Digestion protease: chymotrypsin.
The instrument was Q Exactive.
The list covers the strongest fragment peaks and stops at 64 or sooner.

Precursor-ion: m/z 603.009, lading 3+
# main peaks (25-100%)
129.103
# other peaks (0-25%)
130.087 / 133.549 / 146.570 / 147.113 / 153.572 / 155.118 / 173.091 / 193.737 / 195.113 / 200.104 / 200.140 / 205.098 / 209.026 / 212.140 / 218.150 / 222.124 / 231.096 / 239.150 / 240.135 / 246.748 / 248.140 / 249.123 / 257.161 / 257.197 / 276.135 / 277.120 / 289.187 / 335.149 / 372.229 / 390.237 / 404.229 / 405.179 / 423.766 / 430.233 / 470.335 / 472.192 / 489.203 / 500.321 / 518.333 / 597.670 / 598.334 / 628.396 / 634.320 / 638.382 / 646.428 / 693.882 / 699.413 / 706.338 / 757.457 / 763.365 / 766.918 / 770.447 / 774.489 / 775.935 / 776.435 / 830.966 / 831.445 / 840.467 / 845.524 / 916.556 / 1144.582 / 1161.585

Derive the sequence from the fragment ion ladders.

Precursor at m/z 603.009 and 3+, hence neutral mass 1806.005 Da.

The y series is read from the C-terminus and starts from water plus a proton (19.018):
y1 147.113: +128.095 = K
y2 218.150: +71.037 = A
y3 289.187: +71.037 = A
y4 390.237: +101.050 = T
y5 518.333: +128.096 = K
y6 646.428: +128.095 = K
y7 774.489: +128.061 = Q
y8 845.524: +71.035 = A
y9 916.556: +71.032 = A
Last y ion to whole peptide (MH+): 890.46 = a gap of unknown composition

In the b series, reading runs from the N-terminus and begins at a proton (1.007):
b2 257.161: +256.154 = a gap consistent with K + Q
b3 404.229: +147.068 = F
b5 634.320: +230.091 = a gap consistent with E + T, or M + V
b6 763.365: +129.045 = E
b? 1161.585: +398.220 = a gap of unknown composition

b 763.365 plus y 916.556 differs from the neutral mass plus two protons by 128.10 = K

Result: {256.154}F{230.091}EKAAQKKTAAK, incomplete where a mass is shown.

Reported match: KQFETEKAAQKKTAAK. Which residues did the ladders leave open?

KQ weighs 256.154, for the gap of 256.154.
ET weighs 230.090, for the gap of 230.091.
Calculated mass 1806.000 Da; observed 1806.005 Da.

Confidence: 99%
Explained peaks: 147.113 = y1 | 218.150 = y2 | 289.187 = y3 | 390.237 = y4 | 518.333 = y5 | 646.428 = y6 | 774.489 = y7 | 845.524 = y8 | 916.556 = y9 | 775.935 = y14 2+ | 257.161 = b2 | 404.229 = b3 | 634.320 = b5 | 763.365 = b6 | 1161.585 = b10 | 830.966 = b15 2+ | 129.103 = y1-H2O | 130.087 = y1-NH3 | 200.140 = y2-H2O | 372.229 = y4-H2O | 500.321 = y5-H2O | 757.457 = y7-NH3 | 693.882 = y13-NH3 2+ | 766.918 = y14-H2O 2+ | 831.445 = y15-NH3 2+ | 239.150 = b2-H2O | 240.135 = b2-NH3 | 1144.582 = b10-NH3 | 173.091 = internal TA | 200.104 = internal AQ | 231.096 = internal ET | 248.140 = internal QF-CO | 249.123 = internal FE-CO | 257.197 = internal KK | 276.135 = internal QF | 277.120 = internal FE | 405.179 = internal QFE | 430.233 = internal TEKA | 776.435 = y14 2+ M+1